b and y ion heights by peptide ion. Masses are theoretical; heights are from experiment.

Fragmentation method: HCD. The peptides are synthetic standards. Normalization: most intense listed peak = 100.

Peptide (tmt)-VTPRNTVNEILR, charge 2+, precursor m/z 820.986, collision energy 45
* 175.12 (100.00) "y1+"
* 288.20 (12.00) "y2+"
* 329.24 (50.00) "b1+"
* 401.29 (18.99) "y3+"
* 430.29 (37.99) "b2+"
* 530.33 (5.00) "y4+"
* 556.32 (12.00) "b8++"
* 606.35 (2.00) "y10++"
* 620.85 (16.00) "b9++"
* 644.37 (4.00) "y5+"
* 677.39 (2.00) "b10++"
* 683.44 (4.00) "b4+"
* 743.44 (5.00) "y6+"
* 844.49 (6.00) "y7+"
* 958.53 (9.00) "y8+"
* 1111.64 (6.00) "b8+"
* 1240.68 (11.00) "b9+"

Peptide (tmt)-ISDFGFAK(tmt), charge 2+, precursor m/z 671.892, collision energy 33
* 343.25 (62.99) "b1+"
* 376.28 (35.01) "y1+"
* 430.29 (15.00) "b2+"
* 447.31 (27.00) "y2+"
* 545.31 (100.00) "b3+"
* 594.38 (10.00) "y3+"
* 651.40 (29.00) "y4+"
* 692.38 (14.00) "b4+"
* 749.40 (9.00) "b5+"
* 798.47 (56.01) "y5+"
* 896.47 (12.00) "b6+"
* 913.50 (9.00) "y6+"
* 967.51 (8.00) "b7+"
* 1000.53 (38.99) "y7+"

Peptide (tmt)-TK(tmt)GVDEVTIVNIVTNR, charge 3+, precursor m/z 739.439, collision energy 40
* 175.12 (22.00) "y1+"
* 289.16 (5.00) "y2+"
* 331.22 (6.00) "b1+"
* 344.74 (4.00) "b2++"
* 373.25 (8.00) "b3++"
* 390.21 (9.00) "y3+"
* 422.79 (8.00) "b4++"
* 480.30 (100.00) "b5++"
* 489.28 (14.00) "y4+"
* 544.82 (72.02) "b6++"
* 594.36 (34.01) "b7++"
* 602.36 (10.00) "y5+"
* 644.88 (52.00) "b8++"
* 701.42 (20.00) "b9++"
* 716.40 (29.00) "y6+"
* 745.50 (2.00) "b3+"
* 750.96 (11.00) "b10++"
* 807.98 (9.00) "b11++"
* 815.47 (33.01) "y7+"
* 844.57 (2.00) "b4+"
* 864.52 (1.00) "b12++"
* 928.56 (15.00) "y8+"
* 943.55 (3.00) "y15++"
* 959.59 (12.00) "b5+"
* 1021.60 (5.00) "b15++"
* 1029.61 (33.01) "y9+"
* 1088.64 (10.00) "b6+"
* 1128.67 (10.00) "y10+"
* 1187.70 (5.00) "b7+"
* 1257.72 (17.00) "y11+"
* 1288.75 (4.00) "b8+"
* 1372.74 (6.00) "y12+"
* 1401.84 (2.00) "b9+"
* 1471.81 (1.00) "y13+"
* 1528.83 (3.00) "y14+"

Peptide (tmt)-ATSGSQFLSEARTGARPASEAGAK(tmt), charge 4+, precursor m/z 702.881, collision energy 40
* 301.21 (34.47) "b1+"
* 376.28 (48.27) "y1+"
* 402.26 (17.24) "b2+"
* 447.31 (20.69) "y2+"
* 480.27 (6.90) "y8++"
* 489.29 (13.79) "b3+"
* 504.33 (58.64) "y3+"
* 524.63 (51.71) "y14+++"
* 546.31 (34.47) "b4+"
* 558.32 (3.45) "y9++"
* 575.37 (62.06) "y4+"
* 596.66 (3.45) "y16+++"
* 617.33 (6.90) "b16+++"
* 622.35 (20.69) "y11++"
* 633.34 (37.94) "b5+"
* 634.35 (13.79) "y17+++"
* 649.68 (3.45) "b17+++"
* 672.88 (31.03) "y12++"
* 683.37 (6.90) "y18+++"
* 704.41 (17.24) "y5+"
* 732.89 (17.24) "b12++"
* 745.38 (13.79) "b20+++"
* 755.07 (3.45) "y20+++"
* 761.40 (100.00) "b6+"
* 774.08 (6.90) "y21+++"
* 786.44 (10.35) "y14++"
* 788.07 (3.45) "b22+++"
* 791.45 (31.03) "y6+"
* 803.09 (17.24) "y22+++"
* 811.75 (3.45) "b23+++"
* 811.92 (3.45) "b14++"
* 836.77 (24.13) "y23+++"
* 847.44 (13.79) "b15++"
* 862.48 (13.79) "y7+"
* 894.48 (13.79) "y16++"
* 908.47 (58.64) "b7+"
* 925.49 (10.35) "b16++"
* 959.54 (48.27) "y8+"
* 1021.55 (17.24) "b8+"
* 1088.59 (6.90) "y19++"
* 1108.58 (10.35) "b9+"
* 1204.13 (6.90) "y22++"
* 1237.63 (13.79) "b10+"

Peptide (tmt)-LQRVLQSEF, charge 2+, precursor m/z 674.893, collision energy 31
* 166.09 (9.00) "y1+"
* 295.13 (2.00) "y2+"
* 343.25 (14.00) "b1+"
* 363.74 (6.00) "b4++"
* 382.16 (3.00) "y3+"
* 420.29 (10.00) "b5++"
* 471.31 (4.00) "b2+"
* 484.32 (28.00) "b6++"
* 510.22 (3.00) "y4+"
* 527.83 (22.00) "b7++"
* 592.35 (100.00) "b8++"
* 627.41 (5.00) "b3+"
* 726.48 (5.00) "b4+"
* 839.57 (13.00) "b5+"
* 878.47 (6.00) "y7+"
* 967.62 (14.00) "b6+"
* 1006.53 (18.99) "y8+"
* 1054.66 (6.00) "b7+"
* 1183.70 (6.00) "b8+"

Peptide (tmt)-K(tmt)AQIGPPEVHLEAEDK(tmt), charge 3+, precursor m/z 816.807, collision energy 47
* 294.22 (10.00) "b1++"
* 329.74 (21.00) "b2++"
* 376.28 (73.00) "y1+"
* 393.77 (100.00) "b3++"
* 450.31 (23.00) "b4++"
* 478.82 (81.98) "b5++"
* 491.30 (16.00) "y2+"
* 527.34 (27.00) "b6++"
* 575.87 (2.00) "b7++"
* 587.43 (54.98) "b1+"
* 620.35 (10.00) "y3+"
* 640.39 (27.00) "b8++"
* 658.47 (30.00) "b2+"
* 689.93 (3.00) "b9++"
* 691.38 (18.01) "y4+"
* 786.52 (56.98) "b3+"
* 820.42 (18.99) "y5+"
* 899.61 (17.00) "b4+"
* 933.51 (11.00) "y6+"
* 956.63 (20.00) "b5+"
* 1070.57 (3.00) "y7+"
* 1279.78 (5.00) "b8+"

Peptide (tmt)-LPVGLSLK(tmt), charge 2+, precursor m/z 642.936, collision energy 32
* 343.25 (87.99) "b1+"
* 376.28 (9.00) "y1+"
* 440.31 (2.00) "b2+"
* 471.81 (11.00) "y7++"
* 489.36 (5.00) "y2+"
* 539.38 (5.00) "b3+"
* 576.39 (13.00) "y3+"
* 596.40 (3.00) "b4+"
* 689.48 (3.00) "y4+"
* 709.48 (5.00) "b5+"
* 746.50 (15.00) "y5+"
* 796.51 (3.00) "b6+"
* 845.57 (4.00) "y6+"
* 909.60 (2.00) "b7+"
* 942.62 (100.00) "y7+"

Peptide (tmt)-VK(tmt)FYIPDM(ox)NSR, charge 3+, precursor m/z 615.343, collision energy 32
* 175.12 (10.00) "y1+"
* 262.15 (2.00) "y2+"
* 329.24 (8.00) "b1+"
* 343.75 (13.00) "b2++"
* 368.16 (8.00) "y6++"
* 376.19 (3.00) "y3+"
* 417.29 (20.00) "b3++"
* 498.82 (75.00) "b4++"
* 523.23 (22.00) "y4+"
* 555.36 (100.00) "b5++"
* 638.26 (2.00) "y5+"
* 661.40 (77.00) "b7++"
* 734.92 (4.00) "b8++"
* 735.31 (26.00) "y6+"
* 758.40 (7.00) "y10++"
* 791.94 (4.00) "b9++"
* 833.56 (2.00) "b3+"
* 835.45 (5.00) "b10++"
* 848.39 (5.00) "y7+"
* 996.63 (7.00) "b4+"
* 1011.46 (4.00) "y8+"
* 1109.71 (9.00) "b5+"
* 1158.52 (2.00) "y9+"

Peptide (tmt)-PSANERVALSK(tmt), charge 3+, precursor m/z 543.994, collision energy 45
* 327.22 (3.00) "b1+"
* 376.28 (48.00) "y1+"
* 414.26 (40.99) "b2+"
* 442.74 (22.00) "b6++"
* 451.80 (16.00) "y6++"
* 463.31 (100.00) "y2+"
* 485.29 (43.99) "b3+"
* 516.32 (5.00) "y7++"
* 527.80 (8.00) "b8++"
* 573.35 (4.00) "y8++"
* 576.39 (50.00) "y3+"
* 584.34 (6.00) "b9++"
* 599.34 (62.99) "b4+"
* 608.86 (5.00) "y9++"
* 627.85 (3.00) "b10++"
* 647.43 (66.02) "y4+"
* 652.38 (7.00) "y10++"
* 728.38 (45.00) "b5+"
* 746.50 (32.01) "y5+"
* 983.55 (5.00) "b7+"
* 1054.58 (4.00) "b8+"
* 1254.70 (3.00) "b10+"
* 1303.75 (7.00) "y10+"